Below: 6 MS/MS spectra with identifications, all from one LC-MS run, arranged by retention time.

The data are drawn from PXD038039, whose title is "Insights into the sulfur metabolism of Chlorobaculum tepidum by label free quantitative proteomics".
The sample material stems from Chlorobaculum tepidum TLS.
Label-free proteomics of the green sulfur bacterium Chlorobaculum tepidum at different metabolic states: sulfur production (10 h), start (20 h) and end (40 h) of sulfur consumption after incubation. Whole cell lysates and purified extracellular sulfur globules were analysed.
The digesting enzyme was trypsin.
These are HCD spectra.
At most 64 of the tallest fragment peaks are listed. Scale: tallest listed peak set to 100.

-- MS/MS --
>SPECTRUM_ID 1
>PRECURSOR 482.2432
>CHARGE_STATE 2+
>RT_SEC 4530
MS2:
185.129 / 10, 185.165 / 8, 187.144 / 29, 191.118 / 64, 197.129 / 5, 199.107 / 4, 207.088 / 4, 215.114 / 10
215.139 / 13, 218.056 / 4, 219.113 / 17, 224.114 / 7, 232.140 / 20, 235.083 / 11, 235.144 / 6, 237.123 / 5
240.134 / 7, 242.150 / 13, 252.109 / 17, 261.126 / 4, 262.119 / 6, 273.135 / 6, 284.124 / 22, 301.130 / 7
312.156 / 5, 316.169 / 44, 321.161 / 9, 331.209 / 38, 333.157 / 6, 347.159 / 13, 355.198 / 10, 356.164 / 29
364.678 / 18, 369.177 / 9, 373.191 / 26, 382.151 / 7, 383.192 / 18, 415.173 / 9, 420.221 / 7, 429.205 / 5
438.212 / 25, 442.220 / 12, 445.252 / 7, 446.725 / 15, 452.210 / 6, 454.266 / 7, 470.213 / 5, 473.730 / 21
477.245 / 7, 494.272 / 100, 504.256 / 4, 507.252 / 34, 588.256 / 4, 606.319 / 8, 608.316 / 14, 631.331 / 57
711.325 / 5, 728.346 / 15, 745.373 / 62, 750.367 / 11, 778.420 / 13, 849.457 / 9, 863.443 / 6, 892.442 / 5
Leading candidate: AFNHYVGR, 0.99
Peak identities:
191.118,a2
215.114,y2-NH3
219.113,b2
224.114,int NH-CO
232.140,y2
252.109,int NH
262.119,int FN
273.135,int HY-CO
301.130,int HY
316.169,y5++
331.209,y3
333.157,b3
364.678,y6-NH3++
373.191,y6++
415.173,int NHY
438.212,y7-NH3++
442.220,a4
446.725,y7++
470.213,b4
473.730,precursor-NH3++
477.245,y4-NH3
494.272,y4
631.331,y5
728.346,y6-NH3
745.373,y6
892.442,y7

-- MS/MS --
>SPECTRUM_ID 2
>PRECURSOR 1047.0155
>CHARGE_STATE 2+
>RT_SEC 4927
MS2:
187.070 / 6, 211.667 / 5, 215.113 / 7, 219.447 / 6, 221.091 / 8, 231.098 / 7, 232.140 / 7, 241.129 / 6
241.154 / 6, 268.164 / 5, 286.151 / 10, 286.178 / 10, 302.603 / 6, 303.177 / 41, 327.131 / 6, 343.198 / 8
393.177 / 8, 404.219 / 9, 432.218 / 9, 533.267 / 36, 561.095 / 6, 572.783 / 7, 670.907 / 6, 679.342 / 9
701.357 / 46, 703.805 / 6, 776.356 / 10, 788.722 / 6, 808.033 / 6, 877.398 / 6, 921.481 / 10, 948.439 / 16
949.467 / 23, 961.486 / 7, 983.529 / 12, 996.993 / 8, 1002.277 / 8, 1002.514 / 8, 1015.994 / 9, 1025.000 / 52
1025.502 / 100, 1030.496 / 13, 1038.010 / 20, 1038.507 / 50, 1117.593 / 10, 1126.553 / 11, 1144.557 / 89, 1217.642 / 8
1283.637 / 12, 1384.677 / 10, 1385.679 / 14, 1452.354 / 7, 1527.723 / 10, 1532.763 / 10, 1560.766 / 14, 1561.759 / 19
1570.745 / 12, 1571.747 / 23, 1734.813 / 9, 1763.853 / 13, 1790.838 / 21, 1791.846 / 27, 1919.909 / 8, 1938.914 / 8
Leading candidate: TAIGYGETRPVATNETEAGR, 0.99
Peak identities:
187.070,int GE
215.113,y2-NH3
221.091,int GY
231.098,int ET
232.140,y2
268.164,b3-H2O
286.151,y3-NH3
286.178,b3
303.177,y3
343.198,b4
432.218,y4
533.267,y5
572.783,y11++
701.357,y13++
776.356,y7
877.398,y8
921.481,a9
948.439,y9
949.467,b9
1038.010,precursor-H2O++
1038.507,precursor-NH3++
1126.553,y11-H2O
1144.557,y11
1283.637,y12-NH3
1384.677,y13-NH3
1385.679,y13-NH3 iso1
1532.763,a15
1560.766,b15
1561.759,b15 iso1
1570.745,y15-NH3
1571.747,y15-NH3 iso1
1790.838,b17
1791.846,b17 iso1

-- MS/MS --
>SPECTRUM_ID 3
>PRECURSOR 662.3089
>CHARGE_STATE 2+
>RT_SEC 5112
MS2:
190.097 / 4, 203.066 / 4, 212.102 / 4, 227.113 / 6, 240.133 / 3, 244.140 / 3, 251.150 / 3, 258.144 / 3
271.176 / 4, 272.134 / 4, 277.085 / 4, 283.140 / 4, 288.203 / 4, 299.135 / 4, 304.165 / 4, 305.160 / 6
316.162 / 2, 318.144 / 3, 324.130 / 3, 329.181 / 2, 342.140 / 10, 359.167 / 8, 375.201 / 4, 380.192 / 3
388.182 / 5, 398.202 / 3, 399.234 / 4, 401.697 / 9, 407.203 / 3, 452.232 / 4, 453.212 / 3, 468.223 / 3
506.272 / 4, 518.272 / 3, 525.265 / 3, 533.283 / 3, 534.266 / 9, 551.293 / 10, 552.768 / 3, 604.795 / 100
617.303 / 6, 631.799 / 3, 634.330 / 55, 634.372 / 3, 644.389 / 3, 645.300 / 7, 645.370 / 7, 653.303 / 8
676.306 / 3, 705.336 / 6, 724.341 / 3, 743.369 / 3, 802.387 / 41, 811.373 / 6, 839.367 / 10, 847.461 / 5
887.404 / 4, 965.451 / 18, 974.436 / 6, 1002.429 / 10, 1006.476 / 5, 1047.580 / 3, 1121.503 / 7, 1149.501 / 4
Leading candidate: DSRYPGYYFR, 0.99
Peak identities:
203.066,b2
244.140,int SR
305.160,y2-NH3
318.144,int YPG
342.140,b3-NH3
359.167,b3
401.697,y6++
407.203,int SRY
468.223,y3-NH3
552.768,y8-NH3++
604.795,y9++
653.303,precursor-H2O++
676.306,b6
705.336,y5
802.387,y6
811.373,a7
839.367,b7
965.451,y7
974.436,a8
1002.429,b8
1121.503,a9
1149.501,b9

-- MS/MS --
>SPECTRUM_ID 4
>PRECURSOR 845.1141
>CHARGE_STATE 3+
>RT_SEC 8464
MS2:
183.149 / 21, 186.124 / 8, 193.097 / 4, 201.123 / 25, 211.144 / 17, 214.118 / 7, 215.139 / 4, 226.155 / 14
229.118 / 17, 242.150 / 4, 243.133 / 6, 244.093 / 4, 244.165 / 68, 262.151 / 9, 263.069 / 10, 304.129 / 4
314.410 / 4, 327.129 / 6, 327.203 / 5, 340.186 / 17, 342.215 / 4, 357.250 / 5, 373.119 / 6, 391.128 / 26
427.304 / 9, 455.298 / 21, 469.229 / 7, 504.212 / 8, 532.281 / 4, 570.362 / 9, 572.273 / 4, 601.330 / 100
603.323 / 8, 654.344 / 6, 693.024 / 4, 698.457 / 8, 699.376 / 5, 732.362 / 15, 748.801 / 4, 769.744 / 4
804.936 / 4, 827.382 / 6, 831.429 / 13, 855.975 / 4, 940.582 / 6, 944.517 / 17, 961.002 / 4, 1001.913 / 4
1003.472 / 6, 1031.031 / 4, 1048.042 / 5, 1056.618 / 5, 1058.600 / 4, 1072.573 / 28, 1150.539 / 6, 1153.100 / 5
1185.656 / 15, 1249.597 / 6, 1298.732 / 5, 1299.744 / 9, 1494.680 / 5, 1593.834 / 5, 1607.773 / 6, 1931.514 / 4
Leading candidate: VEPLEEGKGYEFVDEIKGGVIPK at M+1, 0.90
Peak identities:
201.123,a2
214.118,int GGV
226.155,y2-H2O
229.118,b2
244.165,y2
327.203,int GGVI
340.186,int EPL
342.215,int KGGV
357.250,y3
469.229,int EPLE
570.362,y6
654.344,int PLEEGK
698.457,y7
940.582,y9

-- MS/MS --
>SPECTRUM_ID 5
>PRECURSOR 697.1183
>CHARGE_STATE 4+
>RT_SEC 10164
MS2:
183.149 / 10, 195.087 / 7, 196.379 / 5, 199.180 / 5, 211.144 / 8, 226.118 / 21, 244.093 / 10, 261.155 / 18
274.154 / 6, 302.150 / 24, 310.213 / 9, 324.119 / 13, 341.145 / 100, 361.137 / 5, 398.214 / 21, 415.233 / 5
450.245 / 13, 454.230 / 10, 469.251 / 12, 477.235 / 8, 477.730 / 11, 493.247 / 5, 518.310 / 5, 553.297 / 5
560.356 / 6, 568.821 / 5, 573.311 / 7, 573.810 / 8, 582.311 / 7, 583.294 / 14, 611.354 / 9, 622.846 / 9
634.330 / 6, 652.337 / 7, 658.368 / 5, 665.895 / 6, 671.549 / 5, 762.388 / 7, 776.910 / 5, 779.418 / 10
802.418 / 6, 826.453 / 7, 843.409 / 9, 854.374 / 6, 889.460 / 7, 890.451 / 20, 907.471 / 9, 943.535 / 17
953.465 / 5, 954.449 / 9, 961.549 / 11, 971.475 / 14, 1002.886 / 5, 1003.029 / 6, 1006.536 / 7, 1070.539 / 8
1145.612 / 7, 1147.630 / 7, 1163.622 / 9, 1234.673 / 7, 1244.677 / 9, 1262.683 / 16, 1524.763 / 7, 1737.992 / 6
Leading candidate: PGFPIVLHGASSVPQDLVQM[Oxidation]INAHGGK, 0.90
Peak identities:
261.155,y3
274.154,a3
302.150,b3
310.213,int PIV
341.145,int PQD
398.214,y4
415.233,int GFPI
454.230,int PQDL
469.251,y5
477.730,y9-NH3++
553.297,int PQDLV
560.356,int PIVLH
573.311,b12-H2O++
573.810,b12-H2O++ iso1
582.311,b12++
583.294,y6
611.354,b6
622.846,b13-H2O++
762.388,y14++
779.418,y8-CH4SO
843.409,y8
907.471,y9-CH4SO
954.449,y9-NH3
971.475,y9
1006.536,y10-CH4SO
1070.539,y10
1145.612,b12-H2O
1163.622,b12
1244.677,b13-H2O
1262.683,b13

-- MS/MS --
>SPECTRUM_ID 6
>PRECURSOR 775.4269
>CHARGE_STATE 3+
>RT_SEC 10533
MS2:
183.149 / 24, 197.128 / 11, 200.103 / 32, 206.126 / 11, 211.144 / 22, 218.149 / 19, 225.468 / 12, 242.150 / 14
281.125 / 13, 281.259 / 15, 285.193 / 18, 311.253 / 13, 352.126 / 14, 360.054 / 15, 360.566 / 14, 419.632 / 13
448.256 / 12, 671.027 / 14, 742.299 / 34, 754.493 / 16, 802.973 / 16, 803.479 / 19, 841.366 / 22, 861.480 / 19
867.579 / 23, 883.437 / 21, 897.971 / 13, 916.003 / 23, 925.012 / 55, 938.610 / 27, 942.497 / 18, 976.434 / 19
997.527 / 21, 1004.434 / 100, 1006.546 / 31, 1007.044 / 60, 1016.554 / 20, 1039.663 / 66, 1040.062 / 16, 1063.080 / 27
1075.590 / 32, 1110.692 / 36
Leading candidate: AGALYEDVYPLATALGRPLLAK, carrying a sodium ion in place of a proton (+21.982 Da) at an undetermined site, 0.90
Peak identities:
183.149,int PL-CO
200.103,b3
211.144,int PL
218.149,y2
242.150,int GAL
742.299,b7
754.493,y7
841.366,b8
867.579,y8
883.437,b17-H2O++
916.003,y17-H2O++
925.012,y17++
938.610,y9
976.434,a9
997.527,b19++
1004.434,b9
1006.546,y18++
1007.044,y18++ iso1
1039.663,y10
1063.080,y19++
1110.692,y11